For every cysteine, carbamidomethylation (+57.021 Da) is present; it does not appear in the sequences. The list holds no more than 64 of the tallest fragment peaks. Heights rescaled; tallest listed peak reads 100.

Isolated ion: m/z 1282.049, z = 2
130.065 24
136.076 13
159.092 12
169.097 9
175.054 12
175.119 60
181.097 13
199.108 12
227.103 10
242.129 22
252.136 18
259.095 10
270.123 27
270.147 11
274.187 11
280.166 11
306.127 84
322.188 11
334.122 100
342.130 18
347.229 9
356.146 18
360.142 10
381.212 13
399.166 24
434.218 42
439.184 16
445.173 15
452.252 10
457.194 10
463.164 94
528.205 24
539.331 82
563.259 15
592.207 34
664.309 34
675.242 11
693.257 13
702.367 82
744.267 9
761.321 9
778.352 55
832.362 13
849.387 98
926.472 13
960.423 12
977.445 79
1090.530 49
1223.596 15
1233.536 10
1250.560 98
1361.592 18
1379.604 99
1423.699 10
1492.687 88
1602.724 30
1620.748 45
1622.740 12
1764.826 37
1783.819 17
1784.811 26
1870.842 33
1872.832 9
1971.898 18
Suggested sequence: M[Oxidation]WEETSYQLECLQANTECVR 0.98
Modified residues: oxidation on M1; Formula: C106H163N29O39S3; Backbone bonds with an ion: 18 of 19; Observed mass: 2562.083 Da
Peak identities: immonium Y at 136.076, immonium W at 159.092, y1 at 175.119, EE internal at 259.095, b2-CH4SO at 270.123, y2 at 274.187, a2 at 306.127, b2 at 334.122, EET-H2O internal at 342.130, EET internal at 360.142, b3-CH4SO at 399.166, y3 at 434.218, WEE internal at 445.173, b3 at 463.164, b4-CH4SO at 528.205, y4 at 563.259, b4 at 592.207, y5 at 664.309, b5-H2O at 675.242, b5 at 693.257, y6-NH3 at 761.321, y6 at 778.352, y7-NH3 at 832.362, y7 at 849.387, y8-NH3 at 960.423, y8 at 977.445, y9 at 1090.530, y10-NH3 at 1233.536, y10 at 1250.560, y11-H2O at 1361.592, y11 at 1379.604, y12 at 1492.687, y13-H2O at 1602.724, y13 at 1620.748, y14 at 1783.819, y14 M+1 at 1784.811, y15 at 1870.842, y16 at 1971.898

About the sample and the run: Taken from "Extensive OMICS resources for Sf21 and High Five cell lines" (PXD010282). The study's record names Spodoptera frugiperda and Trichoplusia ni. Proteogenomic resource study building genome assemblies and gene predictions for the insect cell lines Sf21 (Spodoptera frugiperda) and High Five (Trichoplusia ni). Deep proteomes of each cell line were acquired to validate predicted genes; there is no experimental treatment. Sample details: strain: Sf21; material: cells; extract: tryptic peptides, high pH reversed-phase prefractionated; method: MaxQuant Andromeda peak list, HCD FTMS. The protease used was trypsin. The software merged each recognised isotope cluster into one peak at charge 1.